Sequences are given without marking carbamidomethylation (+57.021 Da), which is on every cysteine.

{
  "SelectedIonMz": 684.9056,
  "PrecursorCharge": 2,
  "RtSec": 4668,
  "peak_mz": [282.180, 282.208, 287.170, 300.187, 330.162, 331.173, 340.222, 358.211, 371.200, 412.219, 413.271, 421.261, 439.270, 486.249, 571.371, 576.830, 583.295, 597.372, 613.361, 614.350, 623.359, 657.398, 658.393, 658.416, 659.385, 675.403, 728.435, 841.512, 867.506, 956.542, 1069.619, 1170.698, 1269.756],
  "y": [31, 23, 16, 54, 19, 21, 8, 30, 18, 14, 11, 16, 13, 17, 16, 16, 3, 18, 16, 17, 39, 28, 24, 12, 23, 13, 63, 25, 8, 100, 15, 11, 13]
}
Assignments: 287.170 y3 +GT[Dehydrated]K | 358.211 y4 +A | 657.398 y7 +SLV | 728.435 y8 +A | 841.512 y9 +L | 421.261 y9²⁺ | 956.542 y10 +D | 1069.619 y11 +L | 1269.756 y13 +VT | 300.187 b3 +VVT | 413.271 b4 +L | 439.270 y5-H2O | 576.830 y12-H2O²⁺ | 282.180 b3-H2O
Best hit: VVTLDLASLVAGT[Dehydrated]K
Posterior probability: 85%
Competing matches: something unlisted (prob. 15%)
Modifications: dehydration on T13 | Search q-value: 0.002 | Observed mass: 1367.797 Da

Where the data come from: Sample from Flavobacterium johnsoniae. The sample: medium: CYE medium. Digestion protease: trypsin. Instrument of acquisition: timsTOF Pro.